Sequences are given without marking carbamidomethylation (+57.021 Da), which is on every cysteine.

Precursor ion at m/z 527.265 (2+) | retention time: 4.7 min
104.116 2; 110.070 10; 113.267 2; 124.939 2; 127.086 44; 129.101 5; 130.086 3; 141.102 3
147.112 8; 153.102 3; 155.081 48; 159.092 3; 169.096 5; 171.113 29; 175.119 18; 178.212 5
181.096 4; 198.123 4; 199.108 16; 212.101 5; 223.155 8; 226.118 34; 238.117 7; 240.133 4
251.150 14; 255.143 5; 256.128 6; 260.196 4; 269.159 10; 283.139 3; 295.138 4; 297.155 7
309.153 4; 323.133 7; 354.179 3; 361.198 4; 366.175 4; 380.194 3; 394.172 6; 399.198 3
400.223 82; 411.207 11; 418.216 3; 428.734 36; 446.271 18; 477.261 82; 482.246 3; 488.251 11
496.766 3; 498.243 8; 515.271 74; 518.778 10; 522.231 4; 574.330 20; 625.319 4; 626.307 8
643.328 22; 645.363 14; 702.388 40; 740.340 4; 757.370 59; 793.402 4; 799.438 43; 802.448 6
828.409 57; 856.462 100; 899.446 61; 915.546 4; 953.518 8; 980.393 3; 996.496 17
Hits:
- GPAANQPGWR | confident, 99%
Molecular formula: C46H68N16O13; Calculated mass: 1052.5152 Da; Matched intensity: 44%; Cleavages seen: 9 of 9; Neutral mass: 1052.515 Da; Stretches of unproven order: none
Fragment ions: [(515.271, "y_4"), (899.446, "y_8"), (757.370, "y_6"), (828.409, "y_7"), (155.081, "b_2"), (127.086, "a_2"), (226.118, "b_3"), (643.328, "y_5"), (175.119, "y_1"), (996.496, "y_9"), (269.159, "a_4"), (498.243, "y_4-NH3"), (626.307, "y_5-NH3"), (297.155, "b_4"), (394.172, "b_5-NH3"), (169.096, "int. PA"), (240.133, "int. PAA"), (361.198, "y_2"), (740.340, "y_6-NH3"), (522.231, "b_6-NH3"), (198.123, "a_3"), (141.102, "int. PA-CO"), (354.179, "int. PAAN"), (418.216, "y_3"), (159.092, "imm. W"), (283.139, "int. QPG")]

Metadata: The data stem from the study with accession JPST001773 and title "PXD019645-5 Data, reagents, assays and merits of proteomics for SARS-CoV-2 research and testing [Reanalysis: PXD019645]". Cell lysate digested and fractionated offline (about 48 fractions); fractions analysed by LC-MS/MS on an Orbitrap Fusion Lumos, processed with MaxQuant. Digested with trypsin. The data come from Orbitrap Fusion Lumos.